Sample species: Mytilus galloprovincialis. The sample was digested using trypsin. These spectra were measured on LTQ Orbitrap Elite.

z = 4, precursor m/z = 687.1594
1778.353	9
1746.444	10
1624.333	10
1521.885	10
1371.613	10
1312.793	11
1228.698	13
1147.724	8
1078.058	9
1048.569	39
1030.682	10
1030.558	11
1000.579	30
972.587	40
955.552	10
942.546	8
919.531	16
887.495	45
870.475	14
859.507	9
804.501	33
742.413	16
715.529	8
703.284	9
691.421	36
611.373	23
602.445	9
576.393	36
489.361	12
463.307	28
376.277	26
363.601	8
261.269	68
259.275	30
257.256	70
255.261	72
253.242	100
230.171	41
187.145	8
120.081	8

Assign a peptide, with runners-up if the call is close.
(+229.16)-RLEMQIINLK(+229.16)EDLDLSK(+229.16)
Confidence: confident

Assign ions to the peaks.
230.17 = whole tag | 376.28 = y1+ | 463.31 = y2+ | 576.39 = y3+ | 611.37 = b3-NH3+ | 691.42 = y4+ | 742.41 = b4-NH3+ | 804.50 = y5+ | 859.51 = a5+ | 870.48 = b5-NH3+ | 887.50 = b5+ | 919.53 = y6+ | 972.59 = a6+ | 1000.58 = b6+ | 1030.56 = y7-H2O+ | 1048.57 = y7+

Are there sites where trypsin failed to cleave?
missed=2; after R1 and K10.

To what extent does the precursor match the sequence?
The expected m/z is 687.1592, making the error +0.2 ppm.

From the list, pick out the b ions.
b5 and b6.

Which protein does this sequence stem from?
Rootletin (MGAL_10B030738, A0A8B6DTX0), residues 604 to 620.